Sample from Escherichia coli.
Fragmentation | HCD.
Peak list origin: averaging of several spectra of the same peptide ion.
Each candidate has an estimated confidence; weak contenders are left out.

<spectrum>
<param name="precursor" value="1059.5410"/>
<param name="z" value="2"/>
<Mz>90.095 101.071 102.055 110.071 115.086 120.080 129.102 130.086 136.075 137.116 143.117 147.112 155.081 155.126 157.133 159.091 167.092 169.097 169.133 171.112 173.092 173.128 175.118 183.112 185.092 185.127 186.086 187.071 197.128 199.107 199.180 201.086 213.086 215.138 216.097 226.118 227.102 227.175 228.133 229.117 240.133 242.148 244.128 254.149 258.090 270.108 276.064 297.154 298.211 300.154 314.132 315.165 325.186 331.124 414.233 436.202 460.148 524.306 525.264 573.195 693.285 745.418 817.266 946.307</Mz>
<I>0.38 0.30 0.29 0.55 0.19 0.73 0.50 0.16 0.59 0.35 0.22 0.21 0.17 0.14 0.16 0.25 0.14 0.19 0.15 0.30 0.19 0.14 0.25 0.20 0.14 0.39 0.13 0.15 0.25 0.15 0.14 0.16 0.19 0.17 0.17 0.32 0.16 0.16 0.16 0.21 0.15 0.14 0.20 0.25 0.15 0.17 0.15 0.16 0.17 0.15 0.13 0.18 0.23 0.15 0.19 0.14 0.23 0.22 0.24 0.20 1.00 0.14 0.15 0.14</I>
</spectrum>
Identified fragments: immonium E = 102.055; y(1)-H2O = 129.102; y(1)-NH3 = 130.086; a(2) = 143.117; y(1) = 147.112; b(2) = 171.112; b(3)-H2O = 254.149; b(4)-H2O = 325.186; b(5) = 414.233; y(4) = 436.202; y(6) = 693.285
Matches:
1. AVTAAVEELK[Carbamyl]ALSVPC[Carbamidomethyl]SDSK: 85%
2. AVTAAVEELKALSVPC[Carbamidomethyl]SDSK[Carbamyl]: 5%
Localization is not certain.
Modifications: carbamylation on K10 and carbamidomethylation on C16; Molecular formula: C89H152N24O33S; Bond coverage: 5 of 19; Protein match: Chaperonin GroEL (groEL, P0A6F5); Position in protein: 123-142; Protein's organism: Escherichia coli